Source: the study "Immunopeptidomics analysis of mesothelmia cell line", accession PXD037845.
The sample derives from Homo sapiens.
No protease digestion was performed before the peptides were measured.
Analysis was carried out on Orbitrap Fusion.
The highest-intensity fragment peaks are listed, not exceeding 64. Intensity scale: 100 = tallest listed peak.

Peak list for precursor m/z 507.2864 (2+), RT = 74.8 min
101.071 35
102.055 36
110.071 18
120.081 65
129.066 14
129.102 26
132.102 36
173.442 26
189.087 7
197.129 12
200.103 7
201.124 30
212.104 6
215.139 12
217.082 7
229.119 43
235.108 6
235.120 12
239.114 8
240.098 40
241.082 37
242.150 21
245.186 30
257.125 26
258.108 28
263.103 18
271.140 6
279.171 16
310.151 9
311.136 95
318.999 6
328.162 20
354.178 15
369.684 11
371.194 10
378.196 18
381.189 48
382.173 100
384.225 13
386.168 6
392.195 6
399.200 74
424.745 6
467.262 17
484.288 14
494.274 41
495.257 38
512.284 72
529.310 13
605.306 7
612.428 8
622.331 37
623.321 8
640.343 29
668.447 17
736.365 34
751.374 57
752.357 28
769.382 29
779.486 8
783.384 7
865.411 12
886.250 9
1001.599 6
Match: QQAAIQELL 99%
Chemical formula: C44H76N12O15
Monoisotopic mass: 1012.5553 Da
Mass error: +2.9 ppm
Intensity explained: 64%
Backbone bonds with an ion: 7 of 8
Protein: Importin-5 (IPO5, O00410)
Residues the ladder does not order: none
Labelled peaks: a1 at 101.071 | imm. E at 102.055 | y1 at 132.102 | internal QA at 200.103 | b2-H2O at 239.114 | b2-NH3 at 240.098 | internal IQ at 242.150 | y2 at 245.186 | b2 at 257.125 | internal QE at 258.108 | internal QAA at 271.140 | b3-H2O at 310.151 | b3-NH3 at 311.136 | b3 at 328.162 | internal IQE at 371.194 | b4-H2O at 381.189 | b4-NH3 at 382.173 | internal QAAI at 384.225 | b4 at 399.200 | a5 at 484.288 | b5-H2O at 494.274 | b5-NH3 at 495.257 | b5 at 512.284 | b6-H2O at 622.331 | b6-NH3 at 623.321 | b6 at 640.343 | b7-H2O at 751.374 | b7-NH3 at 752.357 | b7 at 769.382